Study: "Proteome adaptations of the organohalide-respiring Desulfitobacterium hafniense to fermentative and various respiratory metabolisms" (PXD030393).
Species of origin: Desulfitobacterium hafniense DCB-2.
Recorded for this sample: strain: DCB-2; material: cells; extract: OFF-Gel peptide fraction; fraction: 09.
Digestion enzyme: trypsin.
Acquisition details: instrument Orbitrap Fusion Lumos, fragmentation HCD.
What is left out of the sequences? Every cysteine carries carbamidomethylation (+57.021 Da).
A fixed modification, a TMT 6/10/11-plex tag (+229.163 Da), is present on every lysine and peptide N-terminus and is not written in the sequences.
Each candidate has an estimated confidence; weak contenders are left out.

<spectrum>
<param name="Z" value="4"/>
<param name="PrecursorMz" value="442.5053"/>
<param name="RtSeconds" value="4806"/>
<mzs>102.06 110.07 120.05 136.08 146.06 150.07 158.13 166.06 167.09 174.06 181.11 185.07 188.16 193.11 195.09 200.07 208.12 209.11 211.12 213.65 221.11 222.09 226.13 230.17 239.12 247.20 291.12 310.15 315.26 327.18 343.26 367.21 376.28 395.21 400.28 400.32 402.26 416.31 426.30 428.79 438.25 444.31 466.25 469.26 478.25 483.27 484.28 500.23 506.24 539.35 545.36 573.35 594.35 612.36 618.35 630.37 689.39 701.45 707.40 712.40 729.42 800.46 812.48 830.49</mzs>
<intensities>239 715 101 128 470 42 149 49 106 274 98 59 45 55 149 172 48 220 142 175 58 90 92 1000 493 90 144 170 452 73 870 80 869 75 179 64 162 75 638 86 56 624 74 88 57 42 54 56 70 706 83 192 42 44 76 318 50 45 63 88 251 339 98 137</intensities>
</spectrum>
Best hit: ITEGVTHAW(kyn)YK
Estimated probability: 90%
Other possibilities: none close
Modified residues: oxidation to kynurenine on W9; Calculated mass: 1765.9769 Da; Precursor mass error: +8.6 ppm; Share of listed intensity explained: 73%; Protein match: Hydrogen:quinone oxidoreductase (Dhaf_2742, B8FWF6); Location: 298-308
Peak identities: 230.17: cleaved tag | 343.26: b1 | 376.28: y1 | 110.07: imm H | 539.35: y2 | 426.30: b2-H2O | 444.31: b2 | 239.12: internal-TH | 315.26: a1 | 800.46: y4 | 630.37: b4 | 729.42: y3 | 102.06: imm E | 209.11: internal-HA | 573.35: b3 | 310.15: internal-THA | 211.12: internal-TH-CO | 830.49: b6 | 136.08: imm Y | 812.48: b6-H2O | 181.11: internal-HA-CO | 712.40: y3-NH3 | 469.26: y5^2+ | 545.36: a3 | 416.31: a2 | 395.21: internal-GVTH | 221.11: internal-TH-H2O | 438.25: prec-NH3^4+ | 500.23: internal-THAW(kyn) | 484.28: b7^2+ | 612.36: b4-H2O